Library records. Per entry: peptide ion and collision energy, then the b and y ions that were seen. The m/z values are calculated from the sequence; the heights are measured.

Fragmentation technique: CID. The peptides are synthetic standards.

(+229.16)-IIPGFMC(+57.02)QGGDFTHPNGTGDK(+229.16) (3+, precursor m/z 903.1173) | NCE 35
343.254 | 22 (b1)
376.276 | 32 (y1)
456.338 | 47 (b2)
459.248 | 4 (y7(2+))
491.303 | 3 (y2)
527.778 | 7 (y8(2+))
548.324 | 8 (y3)
553.391 | 1 (b3)
578.301 | 2 (y9(2+))
610.413 | 2 (b4)
649.372 | 5 (y4)
651.836 | 18 (y10(2+))
706.393 | 12 (y5)
709.349 | 3 (y11(2+))
737.860 | 4 (y12(2+))
757.481 | 12 (b5)
766.371 | 4 (y13(2+))
820.436 | 9 (y6)
830.400 | 3 (y14(2+))
888.521 | 17 (b6)
910.415 | 2 (y15(2+))
917.489 | 100 (y7)
975.935 | 2 (y16(2+))
1001.479 | 6 (b16(2+))
1029.990 | 2 (b17(2+))
1048.552 | 8 (b7)
1049.470 | 4 (y17(2+))
1054.548 | 9 (y8)
1077.980 | 4 (y18(2+))
1080.514 | 2 (b18(2+))
1109.025 | 2 (b19(2+))
1126.507 | 72 (y19(2+))
1155.596 | 5 (y9)
1166.538 | 29 (b20(2+))
1176.611 | 7 (b8)
1183.049 | 9 (y20(2+))
1233.632 | 3 (b9)
1290.654 | 3 (b10)
1302.664 | 4 (y10)
1405.681 | 16 (b11)
1531.734 | 3 (y13)
1552.749 | 5 (b12)
1653.797 | 10 (b13)
1790.856 | 2 (b14)

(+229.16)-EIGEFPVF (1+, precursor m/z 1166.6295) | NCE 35
359.213 | 5 (b1)
472.297 | 9 (b2)
529.318 | 8 (b3)
658.361 | 56 (b4)
805.429 | 100 (b5)
808.424 | 3 (y7)
902.482 | 10 (b6)
1001.551 | 58 (b7)

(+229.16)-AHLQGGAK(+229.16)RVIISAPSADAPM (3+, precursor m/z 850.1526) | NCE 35
247.111 | 3 (y2)
688.297 | 3 (y7)
689.428 | 3 (b9(2+))
738.962 | 8 (b10(2+))
759.334 | 5 (y8)
795.504 | 8 (b11(2+))
852.046 | 2 (b12(2+))
895.562 | 7 (b13(2+))
931.080 | 16 (b14(2+))
1023.123 | 3 (b16(2+))
1058.641 | 7 (b17(2+))
1116.155 | 59 (b18(2+))
1124.625 | 3 (y20(2+))
1151.673 | 100 (b19(2+))

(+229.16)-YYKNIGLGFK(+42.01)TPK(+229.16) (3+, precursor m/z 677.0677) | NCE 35
237.168 | 2 (y2(2+))
287.692 | 3 (y3(2+))
372.744 | 6 (y4(2+))
376.276 | 33 (y1)
393.234 | 1 (b1)
446.279 | 5 (y5(2+))
456.263 | 7 (b5(2+))
473.328 | 100 (y2)
474.789 | 23 (y6(2+))
531.331 | 6 (y7(2+))
541.316 | 5 (b7(2+))
556.297 | 8 (b2)
559.842 | 9 (y8(2+))
569.827 | 4 (b8(2+))
574.376 | 51 (y3)
616.384 | 12 (y9(2+))
643.361 | 22 (b9(2+))
684.392 | 5 (b3)
728.414 | 43 (b10(2+))
737.453 | 1 (y11(2+))
744.482 | 21 (y4)
778.937 | 60 (b11(2+))
798.435 | 6 (b4)
818.985 | 8 (y12(2+))
827.464 | 12 (b12(2+))
891.550 | 10 (y5)
911.519 | 9 (b5)
948.572 | 12 (y6)
968.540 | 6 (b6)
1061.656 | 1 (y7)
1081.624 | 11 (b7)
1118.677 | 4 (y8)
1138.646 | 5 (b8)
1231.761 | 1 (y9)
1285.714 | 2 (b9)

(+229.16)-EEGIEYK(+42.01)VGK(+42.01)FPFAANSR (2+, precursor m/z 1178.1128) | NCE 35
359.213 | 19 (b1)
376.194 | 7 (y3)
447.231 | 10 (y4)
488.255 | 44 (b2)
518.268 | 14 (y5)
545.277 | 46 (b3)
638.835 | 1 (b9(2+))
658.361 | 49 (b4)
665.337 | 5 (y6)
703.383 | 4 (y12(2+))
762.389 | 100 (y7)
787.404 | 87 (b5)
845.948 | 1 (b12(2+))
849.436 | 2 (y14(2+))
905.978 | 2 (y15(2+))
909.458 | 64 (y8)
919.482 | 2 (b13(2+))
934.489 | 2 (y16(2+))
950.467 | 43 (b6)
955.001 | 2 (b14(2+))
990.519 | 2 (b15(2+))
1047.541 | 2 (b16(2+))
1079.563 | 15 (y9)
1091.057 | 3 (b17(2+))
1120.572 | 82 (b7)
1136.585 | 80 (y10)
1219.641 | 55 (b8)
1235.653 | 38 (y11)
1276.662 | 12 (b9)
1405.759 | 17 (y12)
1446.768 | 24 (b10)
1568.822 | 22 (y13)
1593.836 | 16 (b11)
1697.865 | 7 (y14)
1810.949 | 1 (y15)
1867.970 | 3 (y16)
1980.032 | 2 (b15)
1997.013 | 1 (y17)

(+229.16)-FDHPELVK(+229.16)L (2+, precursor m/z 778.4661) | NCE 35
377.239 | 7 (b1)
489.360 | 13 (y2)
492.266 | 100 (b2)
532.837 | 1 (y7(2+))
588.428 | 8 (y3)
590.350 | 1 (y8(2+))
629.324 | 35 (b3)
701.512 | 16 (y4)
712.919 | 30 (b8(2+))
830.555 | 8 (y5)
855.420 | 6 (b5)
927.608 | 61 (y6)
968.504 | 5 (b6)
1064.667 | 60 (y7)
1067.572 | 9 (b7)
1179.693 | 7 (y8)

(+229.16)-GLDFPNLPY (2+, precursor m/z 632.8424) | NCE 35
279.134 | 58 (y2)
392.218 | 2 (y3)
515.303 | 1 (b3)
603.314 | 6 (y5)
662.371 | 9 (b4)
873.467 | 5 (b6)
986.551 | 100 (b7)

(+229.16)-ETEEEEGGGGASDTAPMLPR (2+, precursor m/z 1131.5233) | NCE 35
359.213 | 9 (b1)
385.256 | 2 (y3)
460.260 | 5 (b2)
516.296 | 2 (y4)
589.303 | 17 (b3)
613.349 | 32 (y5)
684.386 | 12 (y6)
718.346 | 24 (b4)
785.434 | 100 (y7)
847.388 | 27 (b5)
900.461 | 7 (y8)
901.897 | 3 (y18(2+))
976.431 | 39 (b6)
987.493 | 13 (y9)
1033.452 | 15 (b7)
1058.530 | 6 (y10)
1090.474 | 11 (b8)
1115.551 | 9 (y11)
1147.495 | 5 (b9)
1172.573 | 10 (y12)
1204.517 | 6 (b10)
1229.594 | 8 (y13)
1275.554 | 9 (b11)
1286.616 | 38 (y14)
1362.586 | 6 (b12)
1415.658 | 15 (y15)
1477.613 | 63 (b13)
1544.701 | 12 (y16)
1578.661 | 4 (b14)
1649.698 | 15 (b15)
1673.744 | 7 (y17)
1802.786 | 3 (y18)
1877.791 | 3 (b17)
1903.834 | 8 (y19)
1990.875 | 9 (b18)

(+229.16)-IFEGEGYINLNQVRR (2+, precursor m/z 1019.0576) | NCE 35
343.254 | 20 (b1)
430.288 | 5 (y3)
490.323 | 22 (b2)
558.347 | 5 (y4)
616.847 | 7 (y10(2+))
619.365 | 68 (b3)
672.390 | 5 (y5)
676.387 | 12 (b4)
709.879 | 61 (y12(2+))
774.400 | 10 (y13(2+))
785.474 | 2 (y6)
805.429 | 95 (b5)
847.934 | 12 (y14(2+))
862.451 | 15 (b6)
899.517 | 7 (y7)
932.002 | 100 (b14(2+))
1025.514 | 15 (b7)
1138.598 | 12 (b8)
1175.664 | 5 (y9)
1232.686 | 61 (y10)
1252.641 | 17 (b9)
1361.728 | 5 (y11)
1365.725 | 15 (b10)
1418.750 | 63 (y12)
1479.768 | 17 (b11)
1547.792 | 5 (y13)
1607.827 | 7 (b12)
1694.861 | 10 (y14)
1706.895 | 7 (b13)
1862.996 | 85 (b14)

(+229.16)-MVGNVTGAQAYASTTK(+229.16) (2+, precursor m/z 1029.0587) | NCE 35
361.211 | 25 (b1)
376.276 | 18 (y1)
460.279 | 26 (b2)
477.323 | 19 (y2)
517.301 | 12 (b3)
578.371 | 19 (y3)
631.344 | 65 (b4)
664.356 | 4 (y11(2+))
665.403 | 48 (y4)
730.412 | 62 (b5)
736.440 | 49 (y5)
770.912 | 1 (y13(2+))
831.460 | 44 (b6)
848.957 | 2 (y15(2+))
888.481 | 26 (b7)
899.504 | 56 (y6)
959.518 | 44 (b8)
970.541 | 54 (y7)
1087.577 | 49 (b9)
1098.599 | 42 (y8)
1158.614 | 43 (b10)
1169.636 | 20 (y9)
1226.658 | 66 (y10)
1321.677 | 38 (b11)
1327.706 | 100 (y11)
1392.714 | 32 (b12)
1426.774 | 21 (y12)
1479.746 | 14 (b13)
1540.817 | 12 (y13)
1580.794 | 9 (b14)
1597.838 | 43 (y14)
1681.842 | 8 (b15)
1696.907 | 27 (y15)

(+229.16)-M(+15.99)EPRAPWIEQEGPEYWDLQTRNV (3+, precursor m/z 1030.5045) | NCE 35
489.278 | 7 (y4)
506.248 | 7 (b2)
557.289 | 7 (b7(2+))
613.831 | 7 (b8(2+))
617.337 | 13 (y5)
678.353 | 20 (b9(2+))
710.846 | 27 (y11(2+))
730.421 | 100 (y6)
742.382 | 20 (b10(2+))
759.402 | 7 (b4)
803.878 | 27 (y13(2+))
806.903 | 40 (b11(2+))
830.439 | 13 (b5)
835.414 | 33 (b12(2+))
845.448 | 27 (y7)
932.429 | 27 (y15(2+))
948.462 | 33 (b14(2+))
988.971 | 20 (y16(2+))
1123.033 | 13 (b16(2+))
1130.537 | 7 (y18(2+))
1180.546 | 87 (b17(2+))
1194.590 | 27 (y9)
1237.088 | 20 (b18(2+))
1292.633 | 73 (y21(2+))
1301.118 | 13 (b19(2+))
1355.698 | 7 (b9)
1420.686 | 27 (y11)
1477.707 | 40 (y12)
1606.750 | 13 (y13)

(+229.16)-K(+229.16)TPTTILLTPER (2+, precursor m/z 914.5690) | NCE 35
401.214 | 19 (y3)
502.262 | 13 (y4)
550.858 | 59 (b6(2+))
587.428 | 75 (b1)
607.400 | 100 (b7(2+))
615.346 | 15 (y5)
663.942 | 55 (b8(2+))
688.476 | 31 (b2)
714.466 | 33 (b9(2+))
728.430 | 14 (y6)
785.529 | 2 (b3)
827.513 | 11 (b11(2+))
841.514 | 12 (y7)
886.576 | 11 (b4)
942.562 | 10 (y8)
987.624 | 13 (b5)
1043.609 | 4 (y9)
1100.708 | 25 (b6)
1140.662 | 91 (y10)
1213.792 | 35 (b7)
1241.710 | 81 (y11)
1326.876 | 41 (b8)
1427.924 | 47 (b9)
1654.019 | 31 (b11)